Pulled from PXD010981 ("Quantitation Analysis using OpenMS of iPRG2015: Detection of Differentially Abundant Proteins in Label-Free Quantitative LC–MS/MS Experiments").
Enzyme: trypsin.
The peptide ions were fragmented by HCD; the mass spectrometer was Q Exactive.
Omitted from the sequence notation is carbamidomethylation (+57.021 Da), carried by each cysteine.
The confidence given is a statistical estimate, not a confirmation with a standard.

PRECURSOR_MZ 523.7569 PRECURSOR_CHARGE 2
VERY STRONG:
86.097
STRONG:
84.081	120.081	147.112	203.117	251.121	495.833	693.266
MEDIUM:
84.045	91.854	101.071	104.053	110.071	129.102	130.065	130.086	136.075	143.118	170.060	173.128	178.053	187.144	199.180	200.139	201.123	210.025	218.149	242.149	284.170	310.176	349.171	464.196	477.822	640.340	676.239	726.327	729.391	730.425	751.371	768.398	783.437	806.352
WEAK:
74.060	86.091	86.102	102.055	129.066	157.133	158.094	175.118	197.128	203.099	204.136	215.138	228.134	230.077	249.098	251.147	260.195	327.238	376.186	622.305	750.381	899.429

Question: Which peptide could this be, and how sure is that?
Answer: FMQENLHK
Certainty: confident, 98%
Lower-ranked matches: none close

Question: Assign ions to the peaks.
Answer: immonium E-H2O 84.045, immonium K-NH3 84.081, immonium L/I 86.097, immonium Q 101.071, immonium E 102.055, immonium M 104.053, immonium H 110.071, immonium F 120.081, y_1-H2O 129.102, y_1-NH3 130.086, y_1 147.112, a_2 251.121, y_2 284.170, y_6-NH3++ 376.186, y_5 640.340, y_6-H2O 750.381, y_6-NH3 751.371, y_6 768.398, y_7 899.429

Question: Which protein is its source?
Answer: ATP-dependent bile acid permease (YBT1, P32386), residues 1263 to 1270.

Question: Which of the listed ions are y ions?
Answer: y1, y2, y5, y6 and y7.

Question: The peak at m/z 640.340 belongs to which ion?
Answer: Identity of m/z 640.340: y_5 - the last 5 residues (ENLHK), charge 1+.

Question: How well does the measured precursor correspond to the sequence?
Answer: The error is -2.2 ppm, given a calculated m/z of 523.7580.